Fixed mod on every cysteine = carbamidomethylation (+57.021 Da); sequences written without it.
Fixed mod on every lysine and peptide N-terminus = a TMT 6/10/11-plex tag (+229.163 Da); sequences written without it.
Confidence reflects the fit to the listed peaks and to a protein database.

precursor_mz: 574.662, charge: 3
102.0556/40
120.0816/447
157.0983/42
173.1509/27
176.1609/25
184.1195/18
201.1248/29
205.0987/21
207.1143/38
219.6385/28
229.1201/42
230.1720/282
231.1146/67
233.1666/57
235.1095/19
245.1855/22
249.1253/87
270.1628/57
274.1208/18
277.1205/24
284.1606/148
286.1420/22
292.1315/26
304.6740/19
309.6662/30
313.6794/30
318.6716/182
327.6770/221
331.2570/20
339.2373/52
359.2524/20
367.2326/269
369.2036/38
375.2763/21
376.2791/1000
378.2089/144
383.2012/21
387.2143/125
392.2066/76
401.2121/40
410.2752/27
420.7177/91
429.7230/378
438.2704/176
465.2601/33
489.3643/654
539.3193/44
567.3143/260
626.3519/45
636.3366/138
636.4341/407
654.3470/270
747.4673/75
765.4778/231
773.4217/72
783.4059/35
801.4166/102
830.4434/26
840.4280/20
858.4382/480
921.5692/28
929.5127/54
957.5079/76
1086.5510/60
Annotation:
  102.0556 imm(E)
  120.0816 imm(F)
  157.0983 int(GV)
  184.1195 b1 2+
  201.1248 int(VE-CO)
  205.0987 int(FG)
  207.1143 int(SF-CO)
  219.6385 b2 2+
  229.1201 int(VE)
  230.1720 tag ion
  235.1095 int(SF)
  245.1855 y2 2+
  249.1253 int(EF-CO)
  274.1208 int(SFG-H2O)
  277.1205 int(EF)
  284.1606 b3 2+
  286.1420 int(GVE)
  292.1315 int(SFG)
  318.6716 b4-H2O 2+
  327.6770 b4 2+
  339.2373 a1
  359.2524 y1-NH3
  367.2326 b1
  376.2791 y1
  392.2066 b5-H2O 2+
  401.2121 b5 2+
  410.2752 a2
  420.7177 b6-H2O 2+
  429.7230 b6 2+
  438.2704 b2
  489.3643 y2
  539.3193 a3
  567.3143 b3
  626.3519 a4
  636.3366 b4-H2O
  636.4341 y3
  654.3470 b4
  747.4673 y4-H2O
  765.4778 y4
  773.4217 a5
  783.4059 b5-H2O
  801.4166 b5
  830.4434 a6
  840.4280 b6-H2O
  858.4382 b6
  921.5692 y6
  929.5127 a7
  957.5079 b7
  1086.5510 b8
ID: HAESFGVEFLK
Confidence: 0.99
Monoisotopic mass: 1720.9554 Da
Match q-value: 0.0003
From protein: FAD-dependent pyridine nucleotide-disulphide oxidoreductase (Dhaf_0851, B8FX28)
Location: 69-79
Species: Desulfitobacterium hafniense
Precursor neutral mass: 1720.964 Da
Residues the ladder does not order: none

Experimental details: Sample from Desulfitobacterium hafniense DCB-2. Conditions of this sample: strain: DCB-2; material: cells; extract: OFF-Gel peptide fraction; fraction: 05. Proteins were proteolysed with trypsin. Which instrument and fragmentation? Orbitrap Fusion Lumos and HCD.